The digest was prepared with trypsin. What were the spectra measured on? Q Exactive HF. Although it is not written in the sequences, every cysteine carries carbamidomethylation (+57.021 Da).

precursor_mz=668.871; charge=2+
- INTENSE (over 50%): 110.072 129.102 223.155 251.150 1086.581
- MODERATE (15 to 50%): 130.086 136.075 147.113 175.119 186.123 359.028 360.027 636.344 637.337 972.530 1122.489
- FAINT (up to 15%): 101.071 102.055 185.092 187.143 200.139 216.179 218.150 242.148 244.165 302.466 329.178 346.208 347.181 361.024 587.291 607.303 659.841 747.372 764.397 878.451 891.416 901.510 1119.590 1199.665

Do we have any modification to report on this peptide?
The answer is no.

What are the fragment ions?
147.11 is y1 +K; 218.15 is y2 +A; 346.21 is y3 +Q; 901.51 is y8; 972.53 is y9 +A; 1086.58 is y10 +N; 1199.67 is y11 +L; 251.15 is b2 +HL; 636.34 is b6; 764.40 is b7 +Q; 878.45 is b8 +N; 1119.59 is b10 +LQ; 129.10 is y1-H2O; 130.09 is y1-NH3; 200.14 is y2-H2O; 329.18 is y3-NH3; 347.18 is b3-H2O; 747.37 is b7-NH3; 223.16 is a2; 242.15 is int LQ; 101.07 is immonium Q; 110.07 is immonium H

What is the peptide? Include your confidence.
#1 HLNATVQNLQAK, 99%

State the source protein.
RUN and FYVE domain-containing protein 2 (A0A7M7LQS8), residues 327 to 338 (other genes whose proteins hold it: 5).

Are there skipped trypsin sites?
No site was missed.

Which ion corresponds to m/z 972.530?
Peak m/z 972.530 -> y9: the last 9 residues (ATVQNLQAK), charge 1+.